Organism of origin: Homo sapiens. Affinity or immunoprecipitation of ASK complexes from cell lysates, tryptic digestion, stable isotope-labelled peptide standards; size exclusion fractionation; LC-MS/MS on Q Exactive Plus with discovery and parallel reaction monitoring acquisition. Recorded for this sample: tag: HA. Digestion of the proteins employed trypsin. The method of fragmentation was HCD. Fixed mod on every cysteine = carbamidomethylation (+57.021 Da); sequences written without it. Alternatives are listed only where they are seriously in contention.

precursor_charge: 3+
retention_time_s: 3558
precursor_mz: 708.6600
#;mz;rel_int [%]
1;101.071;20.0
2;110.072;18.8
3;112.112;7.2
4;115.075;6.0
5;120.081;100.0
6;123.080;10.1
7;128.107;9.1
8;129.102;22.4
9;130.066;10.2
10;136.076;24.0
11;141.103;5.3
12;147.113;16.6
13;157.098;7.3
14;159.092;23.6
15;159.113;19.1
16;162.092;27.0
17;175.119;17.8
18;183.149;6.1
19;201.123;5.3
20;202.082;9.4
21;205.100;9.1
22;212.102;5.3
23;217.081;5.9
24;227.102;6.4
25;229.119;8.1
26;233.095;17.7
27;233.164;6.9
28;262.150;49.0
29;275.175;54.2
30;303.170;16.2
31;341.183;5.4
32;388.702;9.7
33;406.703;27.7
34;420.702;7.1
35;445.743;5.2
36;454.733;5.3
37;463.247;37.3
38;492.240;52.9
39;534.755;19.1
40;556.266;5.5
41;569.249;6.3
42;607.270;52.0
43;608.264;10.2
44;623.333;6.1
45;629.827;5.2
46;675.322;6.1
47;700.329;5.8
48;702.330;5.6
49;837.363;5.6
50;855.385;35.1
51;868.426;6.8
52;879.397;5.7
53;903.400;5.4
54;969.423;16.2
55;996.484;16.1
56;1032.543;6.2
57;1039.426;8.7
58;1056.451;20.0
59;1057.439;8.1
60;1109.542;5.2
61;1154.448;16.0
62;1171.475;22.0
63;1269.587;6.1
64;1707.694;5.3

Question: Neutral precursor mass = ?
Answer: 2122.958 Da, which is the difference m/z − 1.00728 multiplied by 3.

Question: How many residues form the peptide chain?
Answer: A total of 17 residues.

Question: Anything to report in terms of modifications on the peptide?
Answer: Yes. On the peptide: acetylation on the N-terminus.

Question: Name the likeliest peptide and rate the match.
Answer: {"(+42.01)-IYKDMFLDSNFTDTESR": "high"}

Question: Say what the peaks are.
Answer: 175.119: y1, 262.150: y2, 492.240: y4, 607.270: y5, 855.385: y7, 969.423: y8, 1056.451: y9, 1171.475: y10, 903.400: y15(2+), 420.702: b6(2+), 534.755: b8(2+), 1269.587: b10, 837.363: y7-18, 1039.426: y9-17, 1154.448: y10-17, 675.322: b5-18, 128.107: a1, 201.123: internal-LD-28, 202.082: internal-SN, 217.081: internal-TD, 229.119: internal-LD, 120.081: immonium F, 136.076: immonium Y

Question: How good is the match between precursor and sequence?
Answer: theoretical_mz=708.6579; error=+3.0 ppm.

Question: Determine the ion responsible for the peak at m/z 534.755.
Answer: The peak at m/z 534.755 belongs to b8(2+), i.e. the first 8 residues (IYKDMFLD), charge 2+.